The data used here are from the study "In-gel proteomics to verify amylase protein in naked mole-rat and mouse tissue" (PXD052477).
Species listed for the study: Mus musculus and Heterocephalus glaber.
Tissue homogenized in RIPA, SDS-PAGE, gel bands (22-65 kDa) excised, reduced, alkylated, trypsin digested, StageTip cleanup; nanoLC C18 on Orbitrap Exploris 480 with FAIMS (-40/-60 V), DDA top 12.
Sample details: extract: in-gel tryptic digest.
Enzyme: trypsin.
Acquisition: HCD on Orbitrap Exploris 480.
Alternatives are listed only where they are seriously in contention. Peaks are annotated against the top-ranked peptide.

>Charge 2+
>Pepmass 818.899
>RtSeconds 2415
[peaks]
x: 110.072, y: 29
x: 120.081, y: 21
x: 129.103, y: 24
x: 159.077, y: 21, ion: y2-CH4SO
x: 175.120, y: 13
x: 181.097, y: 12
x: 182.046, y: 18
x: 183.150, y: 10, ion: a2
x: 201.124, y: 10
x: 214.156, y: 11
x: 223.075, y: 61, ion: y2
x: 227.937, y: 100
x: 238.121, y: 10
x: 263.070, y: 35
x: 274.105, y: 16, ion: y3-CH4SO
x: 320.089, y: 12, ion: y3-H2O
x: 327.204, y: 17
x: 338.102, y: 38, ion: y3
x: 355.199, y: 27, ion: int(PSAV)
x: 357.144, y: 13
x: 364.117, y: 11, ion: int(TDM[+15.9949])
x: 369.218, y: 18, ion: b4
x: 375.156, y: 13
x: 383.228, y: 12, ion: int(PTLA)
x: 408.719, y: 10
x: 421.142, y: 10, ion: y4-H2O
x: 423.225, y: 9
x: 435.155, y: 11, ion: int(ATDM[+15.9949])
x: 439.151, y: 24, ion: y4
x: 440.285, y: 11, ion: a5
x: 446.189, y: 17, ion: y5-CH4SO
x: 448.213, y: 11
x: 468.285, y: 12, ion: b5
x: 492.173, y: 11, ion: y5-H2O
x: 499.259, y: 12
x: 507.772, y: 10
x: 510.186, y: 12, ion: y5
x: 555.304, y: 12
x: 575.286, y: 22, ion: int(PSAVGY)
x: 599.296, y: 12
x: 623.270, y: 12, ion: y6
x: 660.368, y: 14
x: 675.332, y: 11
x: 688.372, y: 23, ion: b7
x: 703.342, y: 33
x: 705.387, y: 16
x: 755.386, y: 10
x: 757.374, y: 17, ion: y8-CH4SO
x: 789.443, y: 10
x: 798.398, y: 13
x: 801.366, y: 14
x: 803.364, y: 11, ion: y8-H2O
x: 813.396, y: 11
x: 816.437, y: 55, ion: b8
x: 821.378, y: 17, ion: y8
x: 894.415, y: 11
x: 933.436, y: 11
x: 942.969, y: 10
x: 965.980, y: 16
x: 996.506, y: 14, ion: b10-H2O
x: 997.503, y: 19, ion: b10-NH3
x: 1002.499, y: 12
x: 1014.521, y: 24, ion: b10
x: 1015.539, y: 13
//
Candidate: IPSAVGYQPTLATDM[+15.9949]G, 99%
Mods: oxidation on M15
Molecular formula: C71H113N17O25S
Calculated mass: 1635.7814 Da
Backbone bonds with an ion: 9 of 15
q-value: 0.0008
Precursor neutral mass: 1635.783 Da
Termini: one end was not made by the enzyme
Order not shown by the fragments: I1-A4, G6-Y7, P9-T10, M15-G16